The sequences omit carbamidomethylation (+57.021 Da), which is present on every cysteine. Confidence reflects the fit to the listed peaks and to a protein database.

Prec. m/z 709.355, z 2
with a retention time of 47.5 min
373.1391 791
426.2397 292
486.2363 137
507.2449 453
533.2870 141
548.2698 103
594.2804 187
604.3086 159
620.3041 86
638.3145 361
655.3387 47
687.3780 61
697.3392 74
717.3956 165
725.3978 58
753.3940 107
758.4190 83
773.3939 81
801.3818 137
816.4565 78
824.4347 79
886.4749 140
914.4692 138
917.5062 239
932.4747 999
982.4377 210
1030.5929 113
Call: GEWLPGLASPDYL
Confidence: highly likely
Next best: none close
Elemental formula: C67H96N14O20
Explained intensity: 39%
Bonds covered: 4 of 12
Protein match: Chlorophyll a-b binding protein 4, chloroplastic (LHCA4, P27521)
Position in protein: 55-67
Taxon: Arabidopsis thaliana
Precursor neutral mass: 1416.695 Da
Order not shown by the fragments: G1-L4, P5-L7, P10-L13
Interpreted peaks: 507.2449: y4, 594.2804: y5, 932.4747: y9, 486.2363: b4, 753.3940: b7, 824.4347: b8, 914.4692: y9-H2O, 725.3978: a7

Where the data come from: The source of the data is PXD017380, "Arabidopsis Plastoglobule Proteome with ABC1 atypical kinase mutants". Species sampled: Arabidopsis thaliana. Peptides were produced with trypsin as the protease. Mass spectrometer: Q Exactive.